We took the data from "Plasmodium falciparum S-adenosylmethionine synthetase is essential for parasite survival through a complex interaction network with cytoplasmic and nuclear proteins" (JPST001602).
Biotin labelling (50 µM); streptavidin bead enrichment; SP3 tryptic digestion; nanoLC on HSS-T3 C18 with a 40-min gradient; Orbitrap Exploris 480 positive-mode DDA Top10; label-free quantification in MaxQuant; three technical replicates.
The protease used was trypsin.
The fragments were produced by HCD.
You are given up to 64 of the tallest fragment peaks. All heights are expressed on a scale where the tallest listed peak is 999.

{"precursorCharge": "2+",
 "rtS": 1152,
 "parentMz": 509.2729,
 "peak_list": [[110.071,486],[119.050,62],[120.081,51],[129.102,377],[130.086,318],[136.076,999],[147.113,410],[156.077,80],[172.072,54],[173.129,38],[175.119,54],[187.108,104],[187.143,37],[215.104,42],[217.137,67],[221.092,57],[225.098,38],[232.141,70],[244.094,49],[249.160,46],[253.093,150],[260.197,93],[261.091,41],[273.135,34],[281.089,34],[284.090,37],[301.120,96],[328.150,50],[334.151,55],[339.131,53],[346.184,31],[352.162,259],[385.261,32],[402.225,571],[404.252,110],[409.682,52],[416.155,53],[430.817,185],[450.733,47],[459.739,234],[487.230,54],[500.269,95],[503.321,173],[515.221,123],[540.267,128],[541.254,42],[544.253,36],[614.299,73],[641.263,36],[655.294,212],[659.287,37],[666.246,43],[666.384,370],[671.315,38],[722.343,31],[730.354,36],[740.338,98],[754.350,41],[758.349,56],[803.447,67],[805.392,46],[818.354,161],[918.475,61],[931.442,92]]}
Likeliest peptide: VDHYVGSLK
Match confidence: 99%
Monoisotopic mass: 1016.5291 Da; Intensity explained: 72%; Backbone bonds with an ion: 8 of 8; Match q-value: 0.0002; Cleavage: one end was not made by the enzyme
Labelled peaks: 110.071 = immonium H, 129.102 = y1-H2O, 130.086 = y1-NH3, 136.076 = immonium Y, 147.113 = y1, 187.108 = a2, 215.104 = b2, 225.098 = DH-CO internal, 253.093 = DH internal, 260.197 = y2, 334.151 = b3-H2O, 352.162 = b3, 402.225 = y7++, 404.252 = y4, 416.155 = DHY internal, 450.733 = y8-H2O++, 459.739 = y8++, 487.230 = a4, 500.269 = precursor-H2O++, 503.321 = y5, 515.221 = b4, 614.299 = b5, 666.384 = y6, 671.315 = b6, 730.354 = a7, 740.338 = b7-H2O, 758.349 = b7, 803.447 = y7, 918.475 = y8